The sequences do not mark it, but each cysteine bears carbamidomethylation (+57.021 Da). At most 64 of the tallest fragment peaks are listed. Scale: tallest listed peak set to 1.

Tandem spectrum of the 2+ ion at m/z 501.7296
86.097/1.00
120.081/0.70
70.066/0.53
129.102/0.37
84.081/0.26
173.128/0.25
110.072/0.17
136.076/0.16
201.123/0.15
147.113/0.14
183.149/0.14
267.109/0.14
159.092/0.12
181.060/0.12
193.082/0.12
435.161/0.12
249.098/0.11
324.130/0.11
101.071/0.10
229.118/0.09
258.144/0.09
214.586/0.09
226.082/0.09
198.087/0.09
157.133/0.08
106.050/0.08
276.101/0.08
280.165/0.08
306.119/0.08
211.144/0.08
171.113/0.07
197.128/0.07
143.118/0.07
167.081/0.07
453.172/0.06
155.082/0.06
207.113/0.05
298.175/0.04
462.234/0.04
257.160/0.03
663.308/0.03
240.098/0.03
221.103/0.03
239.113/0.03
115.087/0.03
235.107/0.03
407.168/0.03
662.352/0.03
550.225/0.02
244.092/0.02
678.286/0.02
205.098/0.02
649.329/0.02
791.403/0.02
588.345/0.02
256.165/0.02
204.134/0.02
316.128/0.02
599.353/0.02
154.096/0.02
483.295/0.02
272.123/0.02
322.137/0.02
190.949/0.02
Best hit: EHGEPLFSS (confidence 99%)
Modified residues: none
Formula: C44H63N11O16
Monoisotopic mass: 1001.4454 Da
Intensity explained: 53%
Bond coverage: 7 of 8
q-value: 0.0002
Protein match: Fructose-bisphosphate aldolase (FBA1, P14540)
Protein positions: 133-141
Taxon: Saccharomyces cerevisiae
Peaks accounted for: 70.066 (Imm-P), 86.097 (Imm-L/I), 106.050 (y1), 110.072 (Imm-H), 120.081 (Imm-F), 183.149 (PL-28 internal), 193.082 (y2), 207.113 (FS-28 internal), 211.144 (PL internal), 235.107 (FS internal), 239.113 (a2), 249.098 (b2-18), 267.109 (b2), 306.119 (b3-18), 322.137 (y3-18), 324.130 (b3), 435.161 (b4-18), 453.172 (b4), 550.225 (b5), 663.308 (b6)

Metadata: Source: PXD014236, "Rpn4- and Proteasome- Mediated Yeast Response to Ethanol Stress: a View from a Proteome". Species of origin: Saccharomyces cerevisiae. Cells lysed by sonication in ProteaseMAX, reduced, alkylated, trypsin digested, desalted on Oasis HLB. Nano LC C18 (120 min gradient) on Q Exactive HF, DDA top 15. Conditions of this sample: medium: YPD. Proteins were proteolysed with trypsin. MS instrument: Q Exactive HF.